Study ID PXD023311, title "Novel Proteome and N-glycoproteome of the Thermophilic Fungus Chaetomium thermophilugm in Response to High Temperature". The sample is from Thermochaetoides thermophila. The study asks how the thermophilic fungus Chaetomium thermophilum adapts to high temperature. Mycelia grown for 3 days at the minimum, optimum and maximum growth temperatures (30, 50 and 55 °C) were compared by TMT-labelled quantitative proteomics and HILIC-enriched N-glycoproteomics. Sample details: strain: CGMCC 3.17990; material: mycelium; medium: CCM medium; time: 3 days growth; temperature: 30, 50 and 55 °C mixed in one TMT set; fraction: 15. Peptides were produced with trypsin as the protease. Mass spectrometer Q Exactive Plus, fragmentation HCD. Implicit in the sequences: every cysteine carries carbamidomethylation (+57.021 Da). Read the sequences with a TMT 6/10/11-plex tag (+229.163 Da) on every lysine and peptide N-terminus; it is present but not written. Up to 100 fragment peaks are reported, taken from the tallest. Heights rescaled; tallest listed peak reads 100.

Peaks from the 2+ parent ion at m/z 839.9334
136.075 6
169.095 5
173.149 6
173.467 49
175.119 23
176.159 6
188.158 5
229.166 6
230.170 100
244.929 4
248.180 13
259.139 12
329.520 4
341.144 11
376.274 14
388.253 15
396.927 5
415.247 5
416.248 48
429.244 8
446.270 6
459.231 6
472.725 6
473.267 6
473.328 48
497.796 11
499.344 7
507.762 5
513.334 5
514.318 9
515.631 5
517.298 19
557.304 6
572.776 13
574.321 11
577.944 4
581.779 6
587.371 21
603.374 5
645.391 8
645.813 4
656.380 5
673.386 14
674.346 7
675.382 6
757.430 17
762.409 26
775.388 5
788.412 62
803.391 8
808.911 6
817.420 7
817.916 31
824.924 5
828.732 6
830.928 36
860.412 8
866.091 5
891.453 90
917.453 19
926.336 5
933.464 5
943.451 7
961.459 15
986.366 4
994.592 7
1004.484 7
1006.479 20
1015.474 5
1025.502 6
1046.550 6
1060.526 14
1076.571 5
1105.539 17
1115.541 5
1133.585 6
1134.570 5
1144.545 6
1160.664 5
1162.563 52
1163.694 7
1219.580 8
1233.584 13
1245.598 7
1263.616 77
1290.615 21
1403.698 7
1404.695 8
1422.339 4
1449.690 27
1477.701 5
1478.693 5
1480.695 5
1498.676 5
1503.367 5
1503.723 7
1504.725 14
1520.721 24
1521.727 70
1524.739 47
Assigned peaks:
- 175.119: y1
- 230.170: whole tag
- 259.139: y2-NH3
- 388.253: a1
- 416.248: b1
- 429.244: y4-NH3
- 446.270: y4
- 517.298: b2
- 557.304: y6-NH3
- 572.776: y12-H2O 2+
- 574.321: b3
- 581.779: y12 2+
- 645.391: a4
- 673.386: b4
- 675.382: y7
- 762.409: y8
- 788.412: b5
- 830.928: parent-H2O 2+
- 891.453: y9
- 917.453: b6
- 1004.484: b7
- 1006.479: y10
- 1105.539: b8
- 1144.545: b9-H2O
- 1162.563: b9
- 1233.584: b10
- 1245.598: y13-H2O
- 1263.616: y13
- 1290.615: b11
- 1403.698: b12
- 1404.695: b12 isotope
- 1504.725: b13
Assignment: WTGVDESTGAGITR
Estimated confidence: almost certain, 99%
PTMs: only the fixed ones | Chemical formula: C69[13C]4H116N19[15N]O25 | Calculated mass: 1677.8525 Da | Error: -0.2 ppm | Share of listed intensity explained: 52% | Cleavages seen: 13 of 13 | From protein: Alpha-aminoadipate reductase (CTHT_0055440, G0SC05) | Position in protein: 1112-1125 | Observed mass: 1677.852 Da | Order not fixed by the main ion series: none